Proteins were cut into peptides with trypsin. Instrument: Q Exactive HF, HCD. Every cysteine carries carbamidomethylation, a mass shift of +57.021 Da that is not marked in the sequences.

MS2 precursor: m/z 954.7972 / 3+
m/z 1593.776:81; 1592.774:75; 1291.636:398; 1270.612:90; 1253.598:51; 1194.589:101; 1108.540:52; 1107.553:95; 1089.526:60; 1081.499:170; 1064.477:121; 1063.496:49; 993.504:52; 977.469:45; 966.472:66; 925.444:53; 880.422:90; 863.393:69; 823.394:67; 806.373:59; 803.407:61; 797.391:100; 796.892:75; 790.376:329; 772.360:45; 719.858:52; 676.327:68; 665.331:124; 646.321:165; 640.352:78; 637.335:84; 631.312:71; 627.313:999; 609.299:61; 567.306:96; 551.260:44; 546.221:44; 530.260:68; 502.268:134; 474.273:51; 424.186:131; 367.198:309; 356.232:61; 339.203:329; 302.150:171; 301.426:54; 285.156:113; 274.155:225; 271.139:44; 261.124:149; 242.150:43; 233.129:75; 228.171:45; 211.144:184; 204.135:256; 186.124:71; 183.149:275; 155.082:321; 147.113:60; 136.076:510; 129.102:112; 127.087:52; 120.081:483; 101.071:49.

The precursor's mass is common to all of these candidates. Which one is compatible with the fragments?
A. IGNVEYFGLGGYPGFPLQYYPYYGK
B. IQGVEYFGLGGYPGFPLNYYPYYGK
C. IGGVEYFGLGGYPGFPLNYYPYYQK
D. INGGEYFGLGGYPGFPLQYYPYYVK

Choice A (IGNVEYFGLGGYPGFPLQYYPYYGK). Matching the b and y ions to the spectrum gives 20 for A, 7 for B, 3 for C and 2 for D.

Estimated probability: 0.99
What each peak is: y5 627.313, imm. Y 136.076, imm. F 120.081, y10 1291.636, int PLQ 339.203, y6 790.376, int PG 155.082, y3 367.198, int PL-CO 183.149, y2 204.135, int PL 211.144, int PGF 302.150, y8 1081.499, y10^2 646.321, int YP 261.124, int PLQY 502.268, int YYP 424.186, int PLQYY 665.331, y8-NH3 1064.477, b3 285.156, y1-H2O 129.102, y9 1194.589, y13^2 13C 797.391, b11 1107.553, b12 1270.612, b8 880.422, y13 13C 1593.776, int YP-CO 233.129, y13^2 796.892, y13 1592.774, y2-H2O 186.124, b8-NH3 863.393, y4 530.260, b6 676.327, b7 823.394, y1 147.113, b11-H2O 1089.526, b7-NH3 806.373, b9 993.504, y11^2 719.858, int PG-CO 127.087, imm. Q 101.071, int GNV 271.139, int LQ 242.150